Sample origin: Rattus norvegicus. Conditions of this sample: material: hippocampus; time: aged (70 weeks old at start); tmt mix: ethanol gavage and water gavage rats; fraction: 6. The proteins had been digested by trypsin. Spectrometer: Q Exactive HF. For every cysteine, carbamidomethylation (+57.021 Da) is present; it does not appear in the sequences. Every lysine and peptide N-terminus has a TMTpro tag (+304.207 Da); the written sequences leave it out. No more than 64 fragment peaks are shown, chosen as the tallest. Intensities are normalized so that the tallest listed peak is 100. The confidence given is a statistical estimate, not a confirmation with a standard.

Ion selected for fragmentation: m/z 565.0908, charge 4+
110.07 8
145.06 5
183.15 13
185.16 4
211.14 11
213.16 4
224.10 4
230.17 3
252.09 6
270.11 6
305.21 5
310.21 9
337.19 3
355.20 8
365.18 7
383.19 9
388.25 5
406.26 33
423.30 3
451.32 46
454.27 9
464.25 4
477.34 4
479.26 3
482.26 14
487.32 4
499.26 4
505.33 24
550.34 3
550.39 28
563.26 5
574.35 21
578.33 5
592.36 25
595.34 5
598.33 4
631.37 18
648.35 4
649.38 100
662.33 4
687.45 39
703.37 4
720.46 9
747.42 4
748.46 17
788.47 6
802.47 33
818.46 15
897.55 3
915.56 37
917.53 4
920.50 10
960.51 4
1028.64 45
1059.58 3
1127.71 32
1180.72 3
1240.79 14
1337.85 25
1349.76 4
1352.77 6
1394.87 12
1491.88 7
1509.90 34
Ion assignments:
110.07 immonium H
145.06 internal SG
183.15 internal PL-CO
185.16 internal LV-CO
211.14 internal PL
213.16 internal LV
270.11 internal N[+0.9840]GP
305.21 whole tag
310.21 internal PLV
383.19 internal N[+0.9840]GPL
406.26 b1
423.30 internal PLVI
451.32 y1
477.34 a2
479.26 internal ILDH
487.32 b2-H2O
505.33 b2
550.39 y2
574.35 b3-H2O
592.36 b3
631.37 b4-H2O
649.38 b4
687.45 y3
720.46 a5
748.46 b5
802.47 y4
897.55 y5-H2O
915.56 y5
920.50 b7
1028.64 y6
1127.71 y7
1240.79 y8
1337.85 y9
1394.87 y10
1491.88 y11-H2O
1509.90 y11
Top candidate: TVSGVN[+0.9840]GPLVILDHVK
Reliability: secure, 98%
Mods: deamidation on N6
Error: +0.1 ppm
Share of listed intensity explained: 82%
Backbone bonds with an ion: 15 of 15
Measured neutral mass: 2256.334 Da
Order not shown by the fragments: none